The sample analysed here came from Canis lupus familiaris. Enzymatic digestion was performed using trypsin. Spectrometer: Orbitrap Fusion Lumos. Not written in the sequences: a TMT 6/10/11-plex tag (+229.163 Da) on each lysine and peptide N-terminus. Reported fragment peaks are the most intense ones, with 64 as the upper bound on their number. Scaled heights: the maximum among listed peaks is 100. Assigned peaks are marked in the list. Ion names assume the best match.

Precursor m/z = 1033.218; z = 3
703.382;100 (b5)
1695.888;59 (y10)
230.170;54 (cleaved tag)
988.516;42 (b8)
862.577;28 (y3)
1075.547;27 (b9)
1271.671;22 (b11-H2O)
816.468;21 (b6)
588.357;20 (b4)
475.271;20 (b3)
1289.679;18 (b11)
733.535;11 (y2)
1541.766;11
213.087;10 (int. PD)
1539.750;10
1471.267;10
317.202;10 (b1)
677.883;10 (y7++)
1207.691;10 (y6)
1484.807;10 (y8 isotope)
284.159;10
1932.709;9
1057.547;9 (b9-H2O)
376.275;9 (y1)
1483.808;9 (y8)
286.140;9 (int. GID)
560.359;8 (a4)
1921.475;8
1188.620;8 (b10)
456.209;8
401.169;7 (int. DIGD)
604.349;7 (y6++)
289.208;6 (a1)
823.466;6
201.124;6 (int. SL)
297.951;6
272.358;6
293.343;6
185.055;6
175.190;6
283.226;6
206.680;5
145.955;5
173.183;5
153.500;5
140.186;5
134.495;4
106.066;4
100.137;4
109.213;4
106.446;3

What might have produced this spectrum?
  STGIDIGDSLTIPDEFTEDEKK	firm

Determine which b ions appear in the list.
b1, b3, b4, b5, b6, b8, b9, b10 and b11.

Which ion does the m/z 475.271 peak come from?
The m/z 475.271 peak is b3, meaning the first 3 residues (STG), charge 1+.